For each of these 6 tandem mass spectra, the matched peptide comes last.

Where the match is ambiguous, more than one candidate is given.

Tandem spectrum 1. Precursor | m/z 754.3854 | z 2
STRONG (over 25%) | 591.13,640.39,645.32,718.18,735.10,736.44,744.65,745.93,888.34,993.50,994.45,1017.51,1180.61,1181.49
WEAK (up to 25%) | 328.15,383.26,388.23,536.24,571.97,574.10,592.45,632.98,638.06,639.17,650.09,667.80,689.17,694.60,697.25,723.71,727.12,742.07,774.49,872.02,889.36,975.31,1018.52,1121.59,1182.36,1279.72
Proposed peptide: DLVYENEAGEIKK
Confidence: near certain, 99%
Error: -0.2 ppm | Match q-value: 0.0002 | Protein match: Histidine decarboxylase (KP509_17G003300, A0A8T2SSD4) | Precursor neutral mass: 1506.756 Da
Ion assignments:
b3+ 328.15
y3+ 388.23
y5+ 574.10
y10++ 591.13
y11++ 640.39
y6+ 645.32
y7+ 774.49
y8+ 888.34
y8+ M+1 889.36
y9+ 1017.51
y9+ M+1 1018.52
y10+ 1180.61
y10+ M+1 1181.49
y11+ 1279.72

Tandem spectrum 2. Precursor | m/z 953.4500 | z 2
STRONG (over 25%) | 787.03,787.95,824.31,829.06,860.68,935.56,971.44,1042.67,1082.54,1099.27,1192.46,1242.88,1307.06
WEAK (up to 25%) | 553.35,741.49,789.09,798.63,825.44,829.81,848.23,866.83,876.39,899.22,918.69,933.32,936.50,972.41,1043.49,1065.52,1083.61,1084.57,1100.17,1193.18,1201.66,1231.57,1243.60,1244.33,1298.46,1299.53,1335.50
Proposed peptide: ADFPEDFLFGTITSSMK
Confidence: very likely, 90%
Error: -0.6 ppm | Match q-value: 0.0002 | Protein match: Beta-glucosidase (KP509_04G111200, A0A8T2V445) | Precursor neutral mass: 1904.885 Da
Ion assignments:
y5+ 553.35
y14++ 787.03
y8+ 824.31
y8+ M+1 825.44
y15++ 860.68
b8+ 935.56
b8+ M+1 936.50
y9+ 971.44
y9+ M+1 972.41
b9+ 1082.54
b9+ M+1 1083.61
y10+ 1084.57
y11+ 1231.57

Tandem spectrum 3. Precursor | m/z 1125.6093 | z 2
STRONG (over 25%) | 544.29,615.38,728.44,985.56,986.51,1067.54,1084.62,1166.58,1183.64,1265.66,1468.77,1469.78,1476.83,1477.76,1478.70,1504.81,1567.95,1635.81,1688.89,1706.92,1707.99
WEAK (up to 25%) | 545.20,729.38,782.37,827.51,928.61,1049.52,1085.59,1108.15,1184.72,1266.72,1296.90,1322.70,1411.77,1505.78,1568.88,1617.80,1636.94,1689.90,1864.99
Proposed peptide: TGLNPAEVGDIVVGTVLAPGSQR
Confidence: near certain, 99%
Error: +1.1 ppm | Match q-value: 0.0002 | Protein match: acetyl-CoA C-acyltransferase (KP509_09G065900, A0A8T2U218) | Precursor neutral mass: 2249.204 Da
Ion assignments:
y5+ 544.29
y5+ M+1 545.20
y6+ 615.38
y7+ 728.44
y7+ M+1 729.38
b8+ 782.37
y8+ 827.51
y9+ 928.61
y10+ 985.56
y10+ M+1 986.51
b11-H2O+ 1049.52
b11+ 1067.54
y11+ 1084.62
y11+ M+1 1085.59
b12+ 1166.58
y12+ 1183.64
y12+ M+1 1184.72
b13+ 1265.66
b13+ M+1 1266.72
y13+ 1296.90
b14+ 1322.70
y14+ 1411.77
y15+ 1468.77
y15+ M+1 1469.78
b16-H2O+ 1504.81
y16+ 1567.95
y16+ M+1 1568.88
b17-H2O+ 1617.80
b17+ 1635.81
b17+ M+1 1636.94
b18-H2O+ 1688.89
b18+ 1706.92
b18+ M+1 1707.99
y19+ 1864.99

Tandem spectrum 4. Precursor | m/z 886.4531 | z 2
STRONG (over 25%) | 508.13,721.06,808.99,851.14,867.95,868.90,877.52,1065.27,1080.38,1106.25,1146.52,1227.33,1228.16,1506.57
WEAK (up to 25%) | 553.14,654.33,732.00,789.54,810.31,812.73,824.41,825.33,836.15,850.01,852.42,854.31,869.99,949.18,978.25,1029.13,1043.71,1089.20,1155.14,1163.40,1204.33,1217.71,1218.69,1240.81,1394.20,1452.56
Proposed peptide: HQIETQIQQINEYK
Confidence: near certain, 99%
Error: +0.9 ppm | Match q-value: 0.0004 | Protein match: Glycosyltransferase (KP509_13G078700, A0A8T2TMQ0) | Precursor neutral mass: 1770.892 Da
Ion assignments:
b4+ 508.13
y4+ 553.14
b12++ 732.00
y13-H2O++ 808.99
p-H2O++ 877.52
b8+ 978.25
b9+ 1106.25
y9+ 1163.40
y12+ 1506.57

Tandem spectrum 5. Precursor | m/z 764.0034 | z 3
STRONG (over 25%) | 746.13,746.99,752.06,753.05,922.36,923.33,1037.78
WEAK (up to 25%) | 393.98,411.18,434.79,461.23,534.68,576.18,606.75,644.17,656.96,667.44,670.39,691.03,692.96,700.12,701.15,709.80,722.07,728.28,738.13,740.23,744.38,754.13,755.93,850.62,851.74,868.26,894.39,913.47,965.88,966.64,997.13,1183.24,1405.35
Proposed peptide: QSGSSGSSEQATDAEYEDVSKK
Confidence: near certain, 99%
Error: +0.1 ppm | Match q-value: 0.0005 | Protein match: Uncharacterized protein (KP509_08G030000, A0A8T2UF86) | Precursor neutral mass: 2288.988 Da
Ion assignments:
y7++ 434.79
y4+ 461.23
y9++ 534.68
y5+ 576.18
y15++ 850.62
y7+ 868.26
y16++ 894.39
y17-H2O++ 913.47
y17++ 922.36
y18++ 965.88
y20++ 1037.78

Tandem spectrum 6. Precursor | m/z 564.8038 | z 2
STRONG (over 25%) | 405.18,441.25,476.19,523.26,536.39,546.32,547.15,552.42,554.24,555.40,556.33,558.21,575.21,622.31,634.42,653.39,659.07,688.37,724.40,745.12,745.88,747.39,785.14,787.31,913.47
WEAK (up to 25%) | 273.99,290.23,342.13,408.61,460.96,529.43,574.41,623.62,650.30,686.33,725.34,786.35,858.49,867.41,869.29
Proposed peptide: AGAAAVLVADDR
Confidence: near certain, 99%
Error: -0.4 ppm | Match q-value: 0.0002 | Precursor neutral mass: 1127.593 Da
Ion assignments:
y2+ 290.23
b5+ 342.13
y3+ 405.18
b6+ 441.25
y4+ 476.19
y11++ 529.43
b7+ 554.24
y5-NH3+ 558.21
y5+ 575.21
b8+ 653.39
y6+ 688.37
b9+ 724.40
b9+ M+1 725.34
y7+ 787.31
y8+ 858.49

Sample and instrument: Taxon: Ceratopteris richardii. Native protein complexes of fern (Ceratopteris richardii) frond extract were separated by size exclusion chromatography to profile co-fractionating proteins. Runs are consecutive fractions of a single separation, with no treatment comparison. The enzyme used for digestion was trypsin. The instrument used was Orbitrap Fusion. The fragment scans are low resolution (about ±0.5 m/z).